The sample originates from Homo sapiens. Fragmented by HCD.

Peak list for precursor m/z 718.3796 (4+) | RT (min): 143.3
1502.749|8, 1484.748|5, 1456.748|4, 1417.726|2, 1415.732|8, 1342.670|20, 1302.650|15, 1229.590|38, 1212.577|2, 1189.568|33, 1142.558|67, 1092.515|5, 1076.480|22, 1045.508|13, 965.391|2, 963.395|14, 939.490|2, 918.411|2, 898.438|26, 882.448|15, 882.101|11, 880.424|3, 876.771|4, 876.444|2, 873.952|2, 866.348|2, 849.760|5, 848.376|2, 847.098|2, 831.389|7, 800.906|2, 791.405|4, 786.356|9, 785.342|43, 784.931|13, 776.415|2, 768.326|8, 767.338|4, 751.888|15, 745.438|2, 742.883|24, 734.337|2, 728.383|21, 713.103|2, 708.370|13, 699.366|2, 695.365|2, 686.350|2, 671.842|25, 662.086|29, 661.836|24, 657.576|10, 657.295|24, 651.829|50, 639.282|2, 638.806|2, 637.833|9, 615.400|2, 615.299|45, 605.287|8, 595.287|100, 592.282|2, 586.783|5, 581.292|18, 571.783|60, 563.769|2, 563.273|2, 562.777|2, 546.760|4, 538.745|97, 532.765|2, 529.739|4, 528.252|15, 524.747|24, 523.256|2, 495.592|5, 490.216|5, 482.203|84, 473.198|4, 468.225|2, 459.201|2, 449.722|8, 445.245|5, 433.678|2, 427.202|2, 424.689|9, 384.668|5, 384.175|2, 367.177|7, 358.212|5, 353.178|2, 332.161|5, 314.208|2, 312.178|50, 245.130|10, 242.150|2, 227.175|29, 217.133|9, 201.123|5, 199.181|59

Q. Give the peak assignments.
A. {"312.178": "y2 +HR", "427.202": "y3 +D", "528.252": "y4 +T", "657.295": "y5 +E", "898.438": "y7 +LQ", "449.722": "y7++", "1045.508": "y8 +F", "523.256": "y8++", "1142.558": "y9 +P", "571.783": "y9++", "1229.590": "y10 +S", "615.299": "y10++", "1342.670": "y11 +L", "671.842": "y11++", "728.383": "y12++ +I", "784.931": "y13++ +L", "849.760": "y21+++", "661.836": "y22++++ +P", "227.175": "b2 +LL", "1189.568": "b10", "595.287": "b10++", "1302.650": "b11 +L", "651.829": "b11++", "1415.732": "b12 +L", "708.370": "b12++", "639.282": "y5-H2O", "767.338": "y6-H2O", "768.326": "y6-NH3", "384.175": "y6-H2O++", "384.668": "y6-NH3++", "880.424": "y7-H2O", "562.777": "y9-H2O++", "563.273": "y9-NH3++", "776.415": "y13-NH3++", "699.366": "b12-H2O++", "199.181": "a2", "201.123": "int(LS)", "217.133": "int(PF-CO)", "242.150": "int(LQ)", "245.130": "int(PF)", "314.208": "int(ILS)", "332.161": "int(SPF)", "358.212": "int(PFL)", "445.245": "int(LSPF)", "468.225": "int(PPLC[Carbamidomethyl])", "605.287": "int(PPLC[Carbamidomethyl]H)", "662.086": "y22++++ M+1"}

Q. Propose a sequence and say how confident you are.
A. LLPPLC[Carbamidomethyl]HQDDLLILSPFLQETDHR [99%]